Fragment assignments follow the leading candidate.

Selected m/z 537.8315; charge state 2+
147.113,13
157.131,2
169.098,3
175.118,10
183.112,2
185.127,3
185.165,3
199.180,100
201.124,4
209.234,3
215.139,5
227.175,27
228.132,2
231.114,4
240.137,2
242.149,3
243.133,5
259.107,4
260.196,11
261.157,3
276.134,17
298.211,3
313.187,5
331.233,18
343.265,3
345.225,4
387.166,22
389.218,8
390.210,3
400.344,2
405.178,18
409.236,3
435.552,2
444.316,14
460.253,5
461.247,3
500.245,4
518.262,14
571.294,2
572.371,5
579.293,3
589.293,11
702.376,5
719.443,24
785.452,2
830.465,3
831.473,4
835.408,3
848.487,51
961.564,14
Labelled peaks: y1 +K (147.11) | y2 +L (260.20) | y3 +A (331.23) | y4 +L (444.32) | y5 +Q (572.37) | y6 +F (719.44) | y7 +E (848.49) | y8 +L (961.56) | b2 +LL (227.18) | a2 (199.18) | LA internal (185.13) | LE-28 internal (215.14) | QL internal (242.15) | LE internal (243.13) | FQ internal (276.13) | LAL internal (298.21) | QLA internal (313.19) | EFQ-18 internal (387.17) | FQL internal (389.22) | EFQ internal (405.18) | FQLA internal (460.25) | LEFQ internal (518.26)
Putative IDs:
1) LLEFQLALK (firm, 99%)
Elemental formula: C52H87N11O13 | Monoisotopic mass: 1073.6485 Da | Cleavages seen: 8 of 8 | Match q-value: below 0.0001 | Species: Homo sapiens | Observed mass: 1073.648 Da | Stretches of unproven order: none

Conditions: The sample was prepared from Homo sapiens. Tryptic digests of meningeal cells; about 3 µg peptides on an Ultimate 3000 RSLCnano with in-house C18 column and 140 min gradient, coupled to a Q Exactive HF; data-dependent top-16 acquisition, positive mode, HCD. Conditions of this sample: material: primary meningeal cells; extract: tryptic digest, total proteome. Proteolysis was carried out with trypsin. Measured on Q Exactive HF.